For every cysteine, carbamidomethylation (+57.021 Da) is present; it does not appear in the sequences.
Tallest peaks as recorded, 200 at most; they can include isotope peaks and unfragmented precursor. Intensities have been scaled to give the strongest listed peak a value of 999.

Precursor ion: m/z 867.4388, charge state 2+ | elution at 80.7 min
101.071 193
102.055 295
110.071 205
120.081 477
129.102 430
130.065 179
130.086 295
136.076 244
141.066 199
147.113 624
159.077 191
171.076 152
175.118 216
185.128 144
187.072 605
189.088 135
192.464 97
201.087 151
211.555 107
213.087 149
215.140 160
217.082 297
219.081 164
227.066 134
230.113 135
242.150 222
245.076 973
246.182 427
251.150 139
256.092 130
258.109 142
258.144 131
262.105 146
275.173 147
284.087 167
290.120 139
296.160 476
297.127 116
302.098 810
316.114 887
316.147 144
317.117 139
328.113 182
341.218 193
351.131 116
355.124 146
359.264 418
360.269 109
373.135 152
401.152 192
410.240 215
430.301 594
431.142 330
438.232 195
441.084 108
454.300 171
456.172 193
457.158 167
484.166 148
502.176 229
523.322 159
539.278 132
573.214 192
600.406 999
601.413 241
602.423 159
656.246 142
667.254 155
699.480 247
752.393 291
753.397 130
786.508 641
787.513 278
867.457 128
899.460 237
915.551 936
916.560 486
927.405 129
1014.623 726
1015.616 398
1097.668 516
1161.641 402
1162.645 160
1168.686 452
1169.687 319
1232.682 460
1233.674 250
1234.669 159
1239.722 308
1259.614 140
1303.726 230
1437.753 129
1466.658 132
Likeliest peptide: GEDEAAM[Oxidation]VESVGLALVK 99%
Theoretical neutral mass: 1732.8553 Da
Explained intensity: 62%
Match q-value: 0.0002
Protein's organism: Homo sapiens
Peak annotations: 102.055 E immonium; 129.102 y1-H2O; 130.086 y1-NH3; 147.113 y1; 159.077 a2; 185.128 internal-LA; 187.072 b2; 189.088 internal-ES-CO; 201.087 internal-EA; 217.082 internal-ES; 219.081 internal-AM[Oxidation]; 227.066 internal-ED-H2O; 242.150 internal-GLA; 245.076 internal-ED; 246.182 y2; 284.087 b3-H2O; 302.098 b3; 316.114 internal-DEA; 317.117 internal-DEA M+1; 341.218 internal-VGLA; 359.264 y3; 360.269 y3 M+1; 430.301 y4; 431.142 b4; 484.166 b5-H2O; 502.176 b5; 573.214 b6; 600.406 y6; 601.413 y6 M+1; 699.480 y7; 786.508 y8; 787.513 y8 M+1; 915.551 y9; 916.560 y9 M+1; 1014.623 y10; 1161.641 y11; 1162.645 y11 M+1; 1168.686 y12-CH4SO; 1169.687 y12-CH4SO M+1; 1232.682 y12; 1303.726 y13

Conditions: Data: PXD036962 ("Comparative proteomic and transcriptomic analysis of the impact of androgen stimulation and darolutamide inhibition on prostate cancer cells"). The origin of the sample is Homo sapiens. Sample conditions: strain: VCaP; material: prostate cancer cell line. Digestion protease: trypsin. Acquisition details: instrument Q Exactive Plus, fragmentation HCD.